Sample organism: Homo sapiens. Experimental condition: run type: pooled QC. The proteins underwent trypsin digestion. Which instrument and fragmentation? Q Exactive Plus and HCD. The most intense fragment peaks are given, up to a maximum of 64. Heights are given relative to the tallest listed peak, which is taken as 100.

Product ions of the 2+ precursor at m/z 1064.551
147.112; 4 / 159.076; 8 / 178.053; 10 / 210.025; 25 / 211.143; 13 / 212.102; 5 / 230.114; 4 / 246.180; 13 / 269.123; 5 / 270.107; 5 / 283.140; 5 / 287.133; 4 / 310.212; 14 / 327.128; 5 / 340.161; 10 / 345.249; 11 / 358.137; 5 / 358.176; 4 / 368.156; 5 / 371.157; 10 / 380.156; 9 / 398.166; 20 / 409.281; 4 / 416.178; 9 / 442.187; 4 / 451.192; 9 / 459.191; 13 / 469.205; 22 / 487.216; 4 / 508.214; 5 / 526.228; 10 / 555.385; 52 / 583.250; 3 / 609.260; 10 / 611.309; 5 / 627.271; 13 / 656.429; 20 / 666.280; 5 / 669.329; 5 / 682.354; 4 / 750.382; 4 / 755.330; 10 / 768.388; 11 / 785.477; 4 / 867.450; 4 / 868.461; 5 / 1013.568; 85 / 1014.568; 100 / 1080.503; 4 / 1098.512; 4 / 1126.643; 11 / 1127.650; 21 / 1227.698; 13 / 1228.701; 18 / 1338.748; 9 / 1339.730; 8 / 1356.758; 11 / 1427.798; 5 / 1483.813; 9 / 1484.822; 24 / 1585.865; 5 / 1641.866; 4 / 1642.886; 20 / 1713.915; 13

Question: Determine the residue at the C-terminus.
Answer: That is lysine (K).

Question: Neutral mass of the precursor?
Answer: Mass (neutral) 2127.087 Da, computed as (m/z − 1.00728) × 2.

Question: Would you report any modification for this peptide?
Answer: None.

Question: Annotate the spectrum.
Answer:
| m/z | ion |
|---|---|
| 147.11 | y(1)+ |
| 246.18 | y(2)+ |
| 345.25 | y(3)+ |
| 555.39 | y(5)+ |
| 656.43 | y(6)+ |
| 785.48 | y(7)+ |
| 1013.57 | y(9)+ |
| 1126.64 | y(10)+ |
| 1227.70 | y(11)+ |
| 1483.81 | y(14)+ |
| 159.08 | b(2)+ |
| 416.18 | b(5)+ |
| 487.22 | b(6)+ |
| 270.11 | b(3)-H2O+ |
| 327.13 | b(4)-H2O+ |
| 398.17 | b(5)-H2O+ |
| 469.21 | b(6)-H2O+ |
| 526.23 | b(7)-H2O+ |
| 627.27 | b(8)-H2O+ |
| 755.33 | b(10)-H2O+ |
| 1098.51 | b(13)-NH3+ |
| 211.14 | int LP |
| 212.10 | int QT-H2O |
| 230.11 | int QT |
| 287.13 | int AGTG |
| 310.21 | int PLV |
| 409.28 | int PLVV |
| 459.19 | int PMET |
| 669.33 | int PMETPL |
| 1014.57 | y(9)+ isotope |
| 1228.70 | y(11)+ isotope |

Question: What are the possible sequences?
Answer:
1. GTEGAAGTGAQTLPMETPLVVK (99%)

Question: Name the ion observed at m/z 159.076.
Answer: Ion b(2)+ is the peak at m/z 159.076: the first 2 residues (GT), charge 1+.

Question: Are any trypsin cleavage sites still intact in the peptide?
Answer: Zero missed sites.

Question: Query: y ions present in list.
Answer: y1, y2, y3, y5, y6, y7, y9, y10, y11 and y14.

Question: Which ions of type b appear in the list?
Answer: b2, b5 and b6.